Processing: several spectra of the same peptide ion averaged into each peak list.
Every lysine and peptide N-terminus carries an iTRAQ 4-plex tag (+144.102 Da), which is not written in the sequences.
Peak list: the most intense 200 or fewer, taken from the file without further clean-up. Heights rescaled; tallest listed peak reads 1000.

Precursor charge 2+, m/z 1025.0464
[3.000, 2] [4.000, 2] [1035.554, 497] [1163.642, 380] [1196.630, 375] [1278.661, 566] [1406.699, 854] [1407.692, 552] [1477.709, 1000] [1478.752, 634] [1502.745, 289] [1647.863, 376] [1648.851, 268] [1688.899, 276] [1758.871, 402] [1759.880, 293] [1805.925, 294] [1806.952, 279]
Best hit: VSAGLAENQSLSEAWAK (0.90)
Modified residues: only the fixed ones; Molecular formula: C84[13C]6H145N23[15N]2O29; Theoretical neutral mass: 2048.0782 Da; Intensity explained: 76%; From protein: Photosystem II CP47 reaction center protein (psbB, P56777); Location: 288-304; Protein's organism: Arabidopsis thaliana
Labelled peaks: 1035.554 -> y8 | 1163.642 -> y9 | 1406.699 -> y11 | 1477.709 -> y12 | 1647.863 -> y14 | 1805.925 -> y16 | 1758.871 -> b16 | 1196.630 -> b11-18 | 1407.692 -> y11 iso1 | 1648.851 -> y14 iso1 | 1759.880 -> b16 iso1 | 1806.952 -> y16 iso1

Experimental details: In terms of species, the sample is from Arabidopsis thaliana. Fragmentation method: CID.